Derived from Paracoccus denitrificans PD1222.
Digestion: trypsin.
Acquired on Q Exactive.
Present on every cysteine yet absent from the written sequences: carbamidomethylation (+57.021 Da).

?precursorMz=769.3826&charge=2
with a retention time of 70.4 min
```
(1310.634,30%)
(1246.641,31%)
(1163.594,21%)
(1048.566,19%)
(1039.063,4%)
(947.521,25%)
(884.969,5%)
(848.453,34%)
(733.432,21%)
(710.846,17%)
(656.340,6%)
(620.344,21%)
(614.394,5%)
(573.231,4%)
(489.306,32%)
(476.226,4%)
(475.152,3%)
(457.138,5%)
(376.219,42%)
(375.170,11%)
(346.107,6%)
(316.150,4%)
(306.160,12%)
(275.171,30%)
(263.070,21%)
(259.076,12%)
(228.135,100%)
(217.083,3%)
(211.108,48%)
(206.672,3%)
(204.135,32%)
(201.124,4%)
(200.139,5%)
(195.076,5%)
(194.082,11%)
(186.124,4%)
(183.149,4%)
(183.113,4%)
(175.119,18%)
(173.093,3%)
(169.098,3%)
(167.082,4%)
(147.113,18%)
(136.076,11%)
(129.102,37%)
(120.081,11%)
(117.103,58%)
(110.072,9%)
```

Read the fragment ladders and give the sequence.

The neutral mass is 1536.751 Da for the 2+ precursor at m/z 769.3826.

y-ion series, C-terminus onward, starting at 19.018 (water plus a proton):
y1 147.113: +128.095 = K
y2 204.135: +57.022 = G
y3 275.171: +71.036 = A
y4 376.219: +101.048 = T
y5 489.306: +113.087 = L/I
y6 620.344: +131.038 = M
y7 733.432: +113.088 = L/I
y8 848.453: +115.021 = D
y9 947.521: +99.068 = V
y10 1048.566: +101.045 = T
y11 1163.594: +115.028 = D
y12 1310.634: +147.040 = M(+15.99)
Last y ion to MH+: 227.12 = maybe A + R, or L/I + N, or Q + V; order not shown

b series from the N-terminal end, starting value H+ (1.007):
b2 228.135: +227.128 = maybe A + R, or L/I + N, or Q + V; order not shown
b3 375.170: +147.035 = M(+15.99)

Reading, N- to C-terminus: [gap 227.128]M(+15.99)DTVDLMLTAGK (unresolved stretches are given as masses). Read L as L or I.

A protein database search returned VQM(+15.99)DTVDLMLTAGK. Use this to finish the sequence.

VQ weighs 227.127, for the gap of 227.128.
The peptide's calculated mass is 1536.753 Da.

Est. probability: 99%
Peak identities: 147.113 is y1; 204.135 is y2; 275.171 is y3; 376.219 is y4; 489.306 is y5; 620.344 is y6; 733.432 is y7; 848.453 is y8; 947.521 is y9; 1048.566 is y10; 1163.594 is y11; 1310.634 is y12; 228.135 is b2; 375.170 is b3; 129.102 is y1-H2O; 186.124 is y2-H2O; 1246.641 is y12-CH4SO; 710.846 is y13-H2O++; 211.108 is b2-NH3; 573.231 is b5-H2O; 200.139 is a2; 173.093 is int. TA; 183.113 is int. TV-H2O; 201.124 is int. TV; 217.083 is int. DT; 263.070 is int. M(+15.99)D; 316.150 is int. DTV